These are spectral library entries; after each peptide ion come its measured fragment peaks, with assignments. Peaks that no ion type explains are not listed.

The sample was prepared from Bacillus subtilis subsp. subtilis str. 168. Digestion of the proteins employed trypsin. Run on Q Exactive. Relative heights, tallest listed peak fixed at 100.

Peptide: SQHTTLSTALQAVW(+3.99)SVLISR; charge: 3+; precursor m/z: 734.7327
101.07 35 Imm-Q
110.07 12 Imm-H
175.12 22 y1
262.15 15 y2
313.19 19 int ALQ
375.24 16 y3
488.32 16 y4
674.42 49 y6
838.41 14 b8-H2O
864.49 100 y7
909.45 12 b9-H2O
927.46 14 b9
963.56 34 y8
1034.60 26 y9
1162.65 21 y10
Reliability: probable